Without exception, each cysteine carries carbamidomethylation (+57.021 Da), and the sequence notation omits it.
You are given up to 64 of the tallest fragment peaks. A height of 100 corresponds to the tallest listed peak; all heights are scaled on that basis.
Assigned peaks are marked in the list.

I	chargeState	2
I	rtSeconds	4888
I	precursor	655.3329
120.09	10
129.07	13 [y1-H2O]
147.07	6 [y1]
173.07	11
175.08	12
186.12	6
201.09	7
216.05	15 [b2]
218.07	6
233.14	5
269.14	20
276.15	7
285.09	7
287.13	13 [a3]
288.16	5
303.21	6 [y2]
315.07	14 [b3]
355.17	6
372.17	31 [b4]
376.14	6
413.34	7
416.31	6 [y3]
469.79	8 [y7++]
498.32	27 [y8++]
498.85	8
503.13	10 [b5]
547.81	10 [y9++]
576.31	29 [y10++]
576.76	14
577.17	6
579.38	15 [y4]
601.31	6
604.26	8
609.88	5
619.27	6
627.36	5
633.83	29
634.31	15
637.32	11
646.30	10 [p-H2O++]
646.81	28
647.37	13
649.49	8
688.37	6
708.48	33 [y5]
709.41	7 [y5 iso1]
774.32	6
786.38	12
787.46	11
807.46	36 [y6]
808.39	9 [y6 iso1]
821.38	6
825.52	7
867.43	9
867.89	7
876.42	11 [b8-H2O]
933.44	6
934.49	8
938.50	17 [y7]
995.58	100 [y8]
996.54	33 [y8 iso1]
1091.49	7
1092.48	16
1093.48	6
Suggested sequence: [Carbamyl]-DGVGMVEYLRK
How sure: probable
Calculated monoisotopic mass: 1308.6496 Da
Precursor error: +1.2 ppm
Intensity explained: 54%
Cleavages seen: 10 of 10
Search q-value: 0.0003
Source protein: Serine/arginine-rich splicing factor 9 (SRSF9, Q13242)
Protein's organism: Homo sapiens

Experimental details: The sample derives from Homo sapiens. Protein digestion was performed with trypsin. Mass spectrometer: Orbitrap Fusion Lumos. Fragmentation method: HCD. Fragment m/z values are accurate only to about 0.5.